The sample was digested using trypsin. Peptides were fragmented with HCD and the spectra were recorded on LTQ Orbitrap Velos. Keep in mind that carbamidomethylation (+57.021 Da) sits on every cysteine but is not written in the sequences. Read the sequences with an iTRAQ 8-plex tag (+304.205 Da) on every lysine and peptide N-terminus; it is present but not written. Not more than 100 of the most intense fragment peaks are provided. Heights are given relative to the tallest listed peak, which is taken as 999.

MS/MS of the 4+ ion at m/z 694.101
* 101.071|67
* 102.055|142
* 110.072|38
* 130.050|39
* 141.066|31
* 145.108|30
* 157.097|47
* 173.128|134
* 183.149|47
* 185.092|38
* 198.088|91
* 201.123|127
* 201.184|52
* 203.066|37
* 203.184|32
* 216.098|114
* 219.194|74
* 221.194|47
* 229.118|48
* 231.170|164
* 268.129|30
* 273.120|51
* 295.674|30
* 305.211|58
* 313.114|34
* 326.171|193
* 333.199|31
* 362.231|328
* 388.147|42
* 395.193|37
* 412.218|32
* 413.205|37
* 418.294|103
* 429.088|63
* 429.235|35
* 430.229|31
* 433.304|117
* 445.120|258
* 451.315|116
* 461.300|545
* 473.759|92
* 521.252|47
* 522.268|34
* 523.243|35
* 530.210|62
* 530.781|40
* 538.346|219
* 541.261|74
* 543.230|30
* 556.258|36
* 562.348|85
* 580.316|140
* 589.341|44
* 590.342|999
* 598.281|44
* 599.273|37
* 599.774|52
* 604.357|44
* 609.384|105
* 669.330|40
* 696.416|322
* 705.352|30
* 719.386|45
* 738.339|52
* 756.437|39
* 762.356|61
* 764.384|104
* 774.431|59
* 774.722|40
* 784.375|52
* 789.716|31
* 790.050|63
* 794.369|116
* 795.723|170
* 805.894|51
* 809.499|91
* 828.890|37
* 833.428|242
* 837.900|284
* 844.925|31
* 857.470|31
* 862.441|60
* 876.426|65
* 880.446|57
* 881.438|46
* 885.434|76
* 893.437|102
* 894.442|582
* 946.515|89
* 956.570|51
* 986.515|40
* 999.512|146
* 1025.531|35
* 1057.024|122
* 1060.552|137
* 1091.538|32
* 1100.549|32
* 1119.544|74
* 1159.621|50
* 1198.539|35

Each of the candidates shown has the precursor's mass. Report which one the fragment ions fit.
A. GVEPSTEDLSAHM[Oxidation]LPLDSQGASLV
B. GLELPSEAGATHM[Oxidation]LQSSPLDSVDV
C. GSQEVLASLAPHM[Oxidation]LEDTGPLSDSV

Result: A, GVEPSTEDLSAHM[Oxidation]LPLDSQGASLV.

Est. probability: 99%
Identified fragments: 231.170 (y2); 986.515 (y10); 885.434 (y17++); 362.231 (b1); 461.300 (b2); 590.342 (b3); 774.431 (b5); 1119.544 (b8); 764.384 (b12++); 837.900 (b13++); 894.442 (b14++); 999.512 (b16++); 1057.024 (b17++); 1100.549 (b18++); 876.426 (y17-H2O++); 857.470 (b6-H2O); 828.890 (b13-H2O++); 1091.538 (b18-H2O++); 433.304 (a2); 562.348 (a3); 157.097 (int. PS-CO); 173.128 (int. LS-CO); 185.092 (int. PS); 198.088 (int. SQ-H2O); 201.123 (int. LS); 203.066 (int. DS); 216.098 (int. SQ); 229.118 (int. VE); 273.120 (int. SQG); 326.171 (int. VEP); 388.147 (int. DSQG); 413.205 (int. VEPS); 530.210 (int. PSTED); 541.261 (int. PLDSQ); 598.281 (int. PLDSQG); 101.071 (imm Q); 102.055 (imm E); 110.072 (imm H); 305.211 (tag ion)
Further peaks fit a co-eluting peptide: LGEDNINVVEGNEQFISASK/4 at m/z 693.62, with 451.315 (y1); 538.346 (y2); 604.357 (b3); 609.384 (y3); 696.416 (y4); 719.386 (b4); 809.499 (y5); 833.428 (b5); 946.515 (b6); 956.570 (y6); 1060.552 (b7); 1159.621 (b8)